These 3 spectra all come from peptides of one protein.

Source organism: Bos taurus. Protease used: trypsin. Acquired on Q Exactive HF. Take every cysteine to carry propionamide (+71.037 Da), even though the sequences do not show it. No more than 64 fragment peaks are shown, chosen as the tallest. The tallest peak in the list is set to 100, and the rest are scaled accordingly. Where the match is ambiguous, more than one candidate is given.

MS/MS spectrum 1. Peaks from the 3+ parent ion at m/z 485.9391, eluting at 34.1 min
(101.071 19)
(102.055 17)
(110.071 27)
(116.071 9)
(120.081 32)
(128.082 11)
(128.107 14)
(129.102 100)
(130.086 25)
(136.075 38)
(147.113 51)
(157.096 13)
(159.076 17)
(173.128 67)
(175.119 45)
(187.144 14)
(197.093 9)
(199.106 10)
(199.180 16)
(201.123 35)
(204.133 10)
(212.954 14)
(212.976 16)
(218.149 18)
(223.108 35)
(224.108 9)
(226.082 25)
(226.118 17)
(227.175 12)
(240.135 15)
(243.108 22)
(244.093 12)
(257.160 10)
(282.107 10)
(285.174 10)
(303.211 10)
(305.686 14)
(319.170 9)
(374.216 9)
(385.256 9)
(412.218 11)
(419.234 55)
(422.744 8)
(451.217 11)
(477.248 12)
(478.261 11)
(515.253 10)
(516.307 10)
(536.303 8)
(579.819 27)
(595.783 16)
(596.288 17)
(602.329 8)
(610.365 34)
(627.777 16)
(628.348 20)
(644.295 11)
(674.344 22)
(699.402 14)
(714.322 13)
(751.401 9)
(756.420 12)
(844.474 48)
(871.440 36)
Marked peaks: y1 175.119, y3 385.256, y4(2+) 257.160, y5 610.365, y5(2+) 305.686, y6(2+) 374.216, y7 844.474, y7(2+) 422.744, y9(2+) 536.303, y10(2+) 579.819, y11(2+) 628.348, y11(3+) 419.234, b2 201.123, y8-NH3(2+) 478.261, a2 173.128, int(PSVQ) 412.218, imm. Q 101.071, imm. H 110.071
Candidate sequences:
#1 VTPSVQPHPQPIR	very strong

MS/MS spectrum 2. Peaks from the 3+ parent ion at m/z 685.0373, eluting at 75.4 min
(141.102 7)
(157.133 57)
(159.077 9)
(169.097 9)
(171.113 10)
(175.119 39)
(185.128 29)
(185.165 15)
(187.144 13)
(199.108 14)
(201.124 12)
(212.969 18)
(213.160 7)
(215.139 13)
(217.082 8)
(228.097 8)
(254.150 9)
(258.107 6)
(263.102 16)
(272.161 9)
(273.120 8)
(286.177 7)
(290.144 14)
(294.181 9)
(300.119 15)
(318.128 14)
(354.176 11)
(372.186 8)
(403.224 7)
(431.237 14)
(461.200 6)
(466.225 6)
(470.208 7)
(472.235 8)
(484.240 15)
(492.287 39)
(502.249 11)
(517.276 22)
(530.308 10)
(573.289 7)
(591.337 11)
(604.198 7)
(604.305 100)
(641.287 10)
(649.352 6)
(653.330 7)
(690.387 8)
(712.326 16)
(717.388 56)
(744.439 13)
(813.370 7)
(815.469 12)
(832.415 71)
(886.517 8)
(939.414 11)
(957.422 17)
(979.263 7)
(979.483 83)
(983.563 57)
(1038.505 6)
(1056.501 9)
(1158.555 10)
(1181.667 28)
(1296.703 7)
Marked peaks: y2 294.181, y3 431.237, y4 530.308, y6 744.439, y7 815.469, y8 886.517, y9 983.563, y9(2+) 492.287, y11 1181.667, y11(2+) 591.337, y12 1296.703, b2 185.128, b3 272.161, b5 502.249, b3-H2O 254.150, b5-H2O 484.240, a2 157.133, int(AAD) 258.107, int(TLA) 286.177, int(SET-H2O) 300.119, int(SET) 318.128
Candidate sequences:
#1 AISETLAADPTPAATIVHFK	very strong
Probably co-isolated: GTGGVDTAATGSVFDISNLDR/3 at m/z 685.00, with b2 159.077, y1 175.119, b4 273.120, y2 290.144, b5 372.186, y4 517.276, y5 604.305, y6 717.388, y7 832.415, y8 979.483

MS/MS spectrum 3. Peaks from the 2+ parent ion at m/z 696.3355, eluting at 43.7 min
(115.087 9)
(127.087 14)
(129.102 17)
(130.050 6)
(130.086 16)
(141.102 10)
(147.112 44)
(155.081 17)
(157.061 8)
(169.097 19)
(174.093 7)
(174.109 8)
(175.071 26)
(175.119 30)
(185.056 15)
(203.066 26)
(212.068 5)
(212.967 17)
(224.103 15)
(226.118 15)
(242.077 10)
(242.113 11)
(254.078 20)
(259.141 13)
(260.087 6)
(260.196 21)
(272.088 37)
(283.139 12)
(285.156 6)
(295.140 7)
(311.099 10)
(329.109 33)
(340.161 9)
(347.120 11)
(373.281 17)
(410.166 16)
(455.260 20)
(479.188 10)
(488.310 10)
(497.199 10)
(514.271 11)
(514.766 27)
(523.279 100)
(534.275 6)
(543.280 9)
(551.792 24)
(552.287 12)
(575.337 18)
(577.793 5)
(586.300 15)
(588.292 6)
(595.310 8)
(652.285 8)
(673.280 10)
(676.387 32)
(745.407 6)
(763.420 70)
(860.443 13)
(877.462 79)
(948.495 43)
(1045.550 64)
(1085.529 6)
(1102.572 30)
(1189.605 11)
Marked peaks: y1 147.112, y2 260.196, y3 373.281, y4 488.310, y5 575.337, y6 676.387, y7 763.420, y8 877.462, y9 948.495, y10 1045.550, y10(2+) 523.279, y11 1102.572, y11(2+) 551.792, y12 1189.605, y12(2+) 595.310, b2 203.066, b4 347.120, y1-H2O 129.102, y1-NH3 130.086, y7-H2O 745.407, y10-H2O(2+) 514.271, y10-NH3(2+) 514.766, y11-NH3(2+) 543.280, y12-H2O(2+) 586.300, b2-H2O 185.056, b3-H2O 272.088, b4-H2O 329.109, b6-H2O 497.199, a2 175.071, int(GP-CO) 127.087, int(PA-CO) 141.102, int(GP) 155.081, int(PA) 169.097, int(SGP-H2O) 224.103, int(GPA) 226.118, int(SGP) 242.113, int(PAN) 283.139, int(GPAN) 340.161
Candidate sequences:
#1 DSSGPANSTSDLLK	very strong

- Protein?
  Tensin-1 (TNS1, Q9GLM4).